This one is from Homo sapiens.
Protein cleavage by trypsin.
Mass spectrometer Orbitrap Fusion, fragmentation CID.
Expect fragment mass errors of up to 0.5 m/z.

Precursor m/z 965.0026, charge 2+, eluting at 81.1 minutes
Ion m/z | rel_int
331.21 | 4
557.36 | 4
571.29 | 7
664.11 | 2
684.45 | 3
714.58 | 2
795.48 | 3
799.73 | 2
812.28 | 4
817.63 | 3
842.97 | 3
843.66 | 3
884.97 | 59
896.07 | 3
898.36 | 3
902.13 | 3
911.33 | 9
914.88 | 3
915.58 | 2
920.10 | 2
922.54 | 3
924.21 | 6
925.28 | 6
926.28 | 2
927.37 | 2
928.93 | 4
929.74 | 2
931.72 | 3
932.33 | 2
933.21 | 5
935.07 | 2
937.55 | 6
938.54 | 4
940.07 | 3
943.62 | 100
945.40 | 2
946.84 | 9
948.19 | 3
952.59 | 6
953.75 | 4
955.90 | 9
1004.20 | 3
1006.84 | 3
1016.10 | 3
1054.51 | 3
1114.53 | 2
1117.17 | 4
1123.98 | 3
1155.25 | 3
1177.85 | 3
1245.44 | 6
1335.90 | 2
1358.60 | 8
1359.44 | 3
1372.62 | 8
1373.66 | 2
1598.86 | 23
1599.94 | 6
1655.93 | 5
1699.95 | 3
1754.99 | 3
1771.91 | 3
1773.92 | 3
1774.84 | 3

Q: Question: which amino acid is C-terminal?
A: Residue: arginine (R).

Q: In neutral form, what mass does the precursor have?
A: Subtract 1.00728 from the m/z and multiply the result by 2: 1927.991 Da.

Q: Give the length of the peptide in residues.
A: 15 residues long.

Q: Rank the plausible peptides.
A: [TMT6plex]-TPEGC[Carbamidomethyl]TEIQLPAEVR [99%]

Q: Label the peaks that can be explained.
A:
571.29	y5
684.45	y6
812.28	y7
1054.51	y9
1372.62	y12
1598.86	y14
331.21	b1
557.36	b3
1004.20	b7
1245.44	b9
1358.60	b10
1655.93	b13
1754.99	b14
795.48	y7-17
955.90	precursor-18^2+
1359.44	b10 iso1
1373.66	y12 iso1
1599.94	y14 iso1

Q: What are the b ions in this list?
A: b1, b3, b7, b9, b10, b13 and b14.

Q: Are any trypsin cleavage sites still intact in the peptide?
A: Count: 0.